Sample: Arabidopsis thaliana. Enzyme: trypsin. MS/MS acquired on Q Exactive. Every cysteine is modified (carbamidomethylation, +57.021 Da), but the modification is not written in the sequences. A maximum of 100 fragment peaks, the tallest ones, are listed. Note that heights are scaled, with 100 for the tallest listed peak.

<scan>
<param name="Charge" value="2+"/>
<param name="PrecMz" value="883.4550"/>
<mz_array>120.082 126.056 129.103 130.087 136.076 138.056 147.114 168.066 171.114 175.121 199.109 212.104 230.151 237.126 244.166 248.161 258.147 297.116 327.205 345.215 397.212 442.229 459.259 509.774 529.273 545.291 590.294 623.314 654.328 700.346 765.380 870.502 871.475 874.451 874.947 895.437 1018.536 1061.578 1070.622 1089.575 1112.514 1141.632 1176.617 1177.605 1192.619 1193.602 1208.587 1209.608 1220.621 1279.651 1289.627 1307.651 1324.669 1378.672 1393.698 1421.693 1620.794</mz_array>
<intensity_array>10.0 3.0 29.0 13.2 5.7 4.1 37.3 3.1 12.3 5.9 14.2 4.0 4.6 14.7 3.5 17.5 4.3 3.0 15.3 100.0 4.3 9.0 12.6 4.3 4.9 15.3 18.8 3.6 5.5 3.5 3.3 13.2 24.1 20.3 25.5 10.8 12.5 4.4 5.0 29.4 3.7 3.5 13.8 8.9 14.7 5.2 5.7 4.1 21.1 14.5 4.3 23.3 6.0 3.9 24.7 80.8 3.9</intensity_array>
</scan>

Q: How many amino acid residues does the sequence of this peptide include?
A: Number of residues: 17.

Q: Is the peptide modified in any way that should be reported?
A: No, none.

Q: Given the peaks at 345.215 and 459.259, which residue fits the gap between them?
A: The two peaks differ by 114.044; this matches asparagine (N), residue mass 114.043.

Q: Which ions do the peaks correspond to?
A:
m/z 147.114: y1 +K
m/z 248.161: y2 +T
m/z 345.215: y3 +P
m/z 459.259: y4 +N
m/z 895.437: y8
m/z 1176.617: y11 +PAI
m/z 590.294: b6
m/z 871.475: b9 +PAI
m/z 1018.536: b10 +F
m/z 509.774: b10++
m/z 1089.575: b11 +A
m/z 545.291: b11++
m/z 1220.621: b12 +M
m/z 1307.651: b13 +S
m/z 654.328: b13++
m/z 1421.693: b14 +N
m/z 129.103: y1-H2O
m/z 130.087: y1-NH3
m/z 230.151: y2-H2O
m/z 327.205: y3-H2O
m/z 442.229: y4-NH3
m/z 1289.627: b13-H2O
m/z 1061.578: a11
m/z 1192.619: a12
m/z 1279.651: a13
m/z 1393.698: a14
m/z 874.451: prec-H2O++
m/z 874.947: prec-NH3++
m/z 171.114: int PT-CO
m/z 199.109: int PT
m/z 212.104: int NP
m/z 120.082: Imm-F

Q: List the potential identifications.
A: GSTSTRPAIFAMSNPTK (0.99)

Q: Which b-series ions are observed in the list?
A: b6, b9, b10, b11, b12, b13 and b14.

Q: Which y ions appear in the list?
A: y1, y2, y3, y4, y8 and y11.

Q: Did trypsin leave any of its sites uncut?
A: None were missed.